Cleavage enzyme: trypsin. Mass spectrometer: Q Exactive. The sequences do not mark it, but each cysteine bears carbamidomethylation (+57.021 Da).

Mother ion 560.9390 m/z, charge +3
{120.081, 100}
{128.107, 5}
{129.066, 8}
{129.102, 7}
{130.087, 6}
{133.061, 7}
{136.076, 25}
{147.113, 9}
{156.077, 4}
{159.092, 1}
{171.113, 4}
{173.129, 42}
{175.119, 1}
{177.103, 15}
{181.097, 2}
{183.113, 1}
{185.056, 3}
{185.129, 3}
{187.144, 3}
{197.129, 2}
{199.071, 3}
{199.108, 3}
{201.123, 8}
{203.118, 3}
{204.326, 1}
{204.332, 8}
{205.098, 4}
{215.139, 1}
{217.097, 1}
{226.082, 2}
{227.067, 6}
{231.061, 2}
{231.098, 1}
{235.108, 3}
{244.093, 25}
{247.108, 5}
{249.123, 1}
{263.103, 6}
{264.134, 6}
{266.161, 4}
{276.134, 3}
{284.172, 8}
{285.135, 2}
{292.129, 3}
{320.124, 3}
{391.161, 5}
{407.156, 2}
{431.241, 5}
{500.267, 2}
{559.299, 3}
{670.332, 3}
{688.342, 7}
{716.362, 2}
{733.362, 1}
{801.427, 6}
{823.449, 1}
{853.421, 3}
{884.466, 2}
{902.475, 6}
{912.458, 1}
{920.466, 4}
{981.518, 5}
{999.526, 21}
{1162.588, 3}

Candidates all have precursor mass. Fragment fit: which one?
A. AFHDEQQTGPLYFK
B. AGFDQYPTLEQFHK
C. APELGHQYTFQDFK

Select B (AGFDQYPTLEQFHK). Matched b and y fragment ions: 1 for A, 13 for B and 2 for C.

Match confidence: near certain
Marked peaks: 120.081 imm(F), 244.093 DQ internal, 136.076 imm(Y), 999.526 y8, 177.103 GF-28 internal, 147.113 y1, 129.066 b2, 284.172 y2, 129.102 y1-18, 688.342 y5, 263.103 FD internal, 801.427 y6, 264.134 QY-28 internal, 902.475 y7, 130.087 y1-17, 391.161 b4, 431.241 y3, 981.518 y8-18, 205.098 GF internal, 171.113 PT-28 internal, 266.161 y2-18, 1162.588 y9, 199.108 PT internal, 235.108 FD-28 internal, 670.332 y5-18, 187.144 TL-28 internal, 292.129 QY internal, 320.124 GFD internal, 559.299 y4, 276.134 b3, 407.156 DQY internal, 500.267 y8^2, 716.362 PTLEQF internal, 285.135 FH internal, 181.097 PT-18 internal, 197.129 TL-18 internal, 884.466 y7-18, 215.139 TL internal